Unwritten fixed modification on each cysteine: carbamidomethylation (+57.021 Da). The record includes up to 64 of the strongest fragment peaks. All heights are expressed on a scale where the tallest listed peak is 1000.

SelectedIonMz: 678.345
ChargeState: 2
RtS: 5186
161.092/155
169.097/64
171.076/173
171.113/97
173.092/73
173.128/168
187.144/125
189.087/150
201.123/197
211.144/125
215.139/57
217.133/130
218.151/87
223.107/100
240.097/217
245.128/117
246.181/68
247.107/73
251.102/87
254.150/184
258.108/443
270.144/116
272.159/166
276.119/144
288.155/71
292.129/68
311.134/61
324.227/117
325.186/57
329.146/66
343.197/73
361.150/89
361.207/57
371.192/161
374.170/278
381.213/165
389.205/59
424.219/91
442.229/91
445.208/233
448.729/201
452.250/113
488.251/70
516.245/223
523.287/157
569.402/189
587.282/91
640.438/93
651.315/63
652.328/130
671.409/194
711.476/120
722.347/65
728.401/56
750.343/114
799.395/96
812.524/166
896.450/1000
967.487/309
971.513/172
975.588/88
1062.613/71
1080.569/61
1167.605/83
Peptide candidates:
  TSSLAPFEAAYAK - 0.99
Modified residues: none
Molecular formula: C62H94N14O20
Calculated mass: 1354.6769 Da
Matched intensity: 63%
Bonds covered: 10 of 12
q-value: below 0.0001
Protein's organism: Ruegeria pomeroyi
Precursor neutral mass: 1354.675 Da
Stretches of unproven order: T1-S2, A12-K13
Fragment ions: 161.092 a2, 169.097 int(AP), 171.076 b2-H2O, 189.087 b2, 201.123 y2-NH3, 217.133 int(PF-CO), 218.151 y2, 245.128 int(PF), 254.150 int(SLA-H2O), 258.108 b3-H2O, 270.144 int(SSL-H2O), 272.159 int(SLA), 276.119 b3, 288.155 int(SSL), 361.207 a4, 371.192 b4-H2O, 374.170 int(PFE), 381.213 y3, 389.205 b4, 442.229 b5-H2O, 445.208 int(APFE), 448.729 y8²⁺, 452.250 y4, 516.245 int(PFEAA), 523.287 y5, 652.328 y6, 799.395 y7, 896.450 y8, 967.487 y9, 1080.569 y10, 1167.605 y11

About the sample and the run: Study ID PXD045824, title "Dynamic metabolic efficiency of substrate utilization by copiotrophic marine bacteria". The study covers Alteromonas macleodii and Ruegeria pomeroyi DSS-3. Recorded for this sample: strain: DSS-3; material: cells; medium: acetate. Enzyme: trypsin. Tandem mass spectra were obtained on Orbitrap Fusion.